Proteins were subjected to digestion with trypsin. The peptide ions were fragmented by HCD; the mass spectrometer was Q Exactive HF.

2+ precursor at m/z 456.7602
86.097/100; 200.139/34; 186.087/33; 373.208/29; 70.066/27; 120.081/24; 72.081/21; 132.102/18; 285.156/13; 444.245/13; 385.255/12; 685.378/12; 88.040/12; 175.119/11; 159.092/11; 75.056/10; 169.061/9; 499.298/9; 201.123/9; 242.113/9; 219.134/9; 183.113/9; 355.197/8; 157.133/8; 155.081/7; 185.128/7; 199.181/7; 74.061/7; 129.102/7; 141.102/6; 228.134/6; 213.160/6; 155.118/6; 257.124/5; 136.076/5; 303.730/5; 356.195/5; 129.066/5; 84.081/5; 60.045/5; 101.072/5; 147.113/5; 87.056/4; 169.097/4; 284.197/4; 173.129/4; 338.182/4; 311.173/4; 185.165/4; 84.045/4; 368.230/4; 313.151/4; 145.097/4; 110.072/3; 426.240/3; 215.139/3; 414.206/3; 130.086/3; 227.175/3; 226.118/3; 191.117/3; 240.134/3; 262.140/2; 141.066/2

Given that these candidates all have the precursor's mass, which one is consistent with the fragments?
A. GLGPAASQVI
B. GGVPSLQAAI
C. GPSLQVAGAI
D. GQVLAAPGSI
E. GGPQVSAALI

D, peptide GQVLAAPGSI. Matched b and y ion counts: 3 for A, 2 for B, 4 for C, 6 for D and 1 for E.

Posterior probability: 0.98
Annotated peaks:
imm. S 60.045
imm. P 70.066
imm. V 72.081
imm. Q-NH3 84.045
imm. L/I 86.097
imm. Q 101.072
y1 132.102
int. AP-CO 141.102
int. PG 155.081
int. LA-CO 157.133
b2-NH3 169.061
int. AP 169.097
int. LA 185.128
int. VL-CO 185.165
b2 186.087
int. QV-CO 200.139
y2-H2O 201.123
int. VL 213.160
y2 219.134
int. APG 226.118
int. QV 228.134
int. AAP 240.134
int. PGS 242.113
int. VLA 284.197
b3 285.156
int. APGS 313.151
y4-H2O 355.197
y4 373.208
y5-H2O 426.240
y5 444.245